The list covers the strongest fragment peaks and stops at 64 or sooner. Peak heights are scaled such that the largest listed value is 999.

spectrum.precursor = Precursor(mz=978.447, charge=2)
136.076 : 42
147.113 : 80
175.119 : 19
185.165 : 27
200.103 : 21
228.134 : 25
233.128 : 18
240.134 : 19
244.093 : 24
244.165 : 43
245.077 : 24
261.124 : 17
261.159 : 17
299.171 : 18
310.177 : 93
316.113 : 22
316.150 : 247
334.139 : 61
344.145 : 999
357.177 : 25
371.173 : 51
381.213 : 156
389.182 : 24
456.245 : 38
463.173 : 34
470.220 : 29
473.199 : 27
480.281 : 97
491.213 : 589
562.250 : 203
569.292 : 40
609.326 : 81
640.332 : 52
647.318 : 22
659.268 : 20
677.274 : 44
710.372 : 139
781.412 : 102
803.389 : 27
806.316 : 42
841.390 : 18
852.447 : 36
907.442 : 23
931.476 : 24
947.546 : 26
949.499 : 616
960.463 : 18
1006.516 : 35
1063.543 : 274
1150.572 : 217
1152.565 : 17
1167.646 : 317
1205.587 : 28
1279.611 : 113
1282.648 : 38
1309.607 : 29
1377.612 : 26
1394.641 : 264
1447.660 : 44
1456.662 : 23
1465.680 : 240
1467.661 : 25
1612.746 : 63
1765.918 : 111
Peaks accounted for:
ion	m/z
y1 +K	147.11
y2 +Y	310.18
y3 +A	381.21
y4 +V	480.28
y5 +E	609.33
y6 +T	710.37
y7 +A	781.41
y8 +A	852.45
y9 +P	949.50
y10 +N	1063.54
y11 +S	1150.57
y12 +E	1279.61
y13 +D	1394.64
y14 +A	1465.68
y15 +F	1612.75
b3 +[Formyl]-SDL	344.15
b4 +F	491.21
b5 +A	562.25
b6 +D	677.27
b7 +E	806.32
y13-NH3	1377.61
y14-H2O	1447.66
b4-H2O	473.20
b6-H2O	659.27
a3	316.15
int. PAA	240.13
int. DE	245.08
int. LF	261.16
int. ADE	316.11
int. FAD	334.14
int. PAATEV	569.29
Imm-Y	136.08
Top hit: [Formyl]-SDLFADESNPAATEVAYK - fairly confident, 85%
Mods: formylation on the N-terminus
Matched intensity: 80%
Cleavages seen: 15 of 17
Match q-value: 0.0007

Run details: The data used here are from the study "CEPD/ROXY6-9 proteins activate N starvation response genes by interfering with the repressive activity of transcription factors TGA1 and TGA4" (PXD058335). The sample derives from Arabidopsis thaliana. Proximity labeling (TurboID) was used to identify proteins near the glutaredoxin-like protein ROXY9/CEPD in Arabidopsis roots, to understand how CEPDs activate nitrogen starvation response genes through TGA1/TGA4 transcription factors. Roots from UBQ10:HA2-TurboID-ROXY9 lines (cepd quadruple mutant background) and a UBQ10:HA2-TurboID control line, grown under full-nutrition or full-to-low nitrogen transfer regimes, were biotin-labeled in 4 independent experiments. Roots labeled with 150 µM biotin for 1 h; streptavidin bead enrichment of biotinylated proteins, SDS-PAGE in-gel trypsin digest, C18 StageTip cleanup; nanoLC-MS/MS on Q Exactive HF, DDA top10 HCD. Conditions of this sample: strain: Col-0; material: root; treatment: biotin 150 µM, 1 h; extract: streptavidin pull-down of biotinylated proteins. Cleavage enzyme: trypsin. Spectra from Q Exactive HF. Processing: isotope clusters collapsed and converted to charge 1; other peaks left as measured.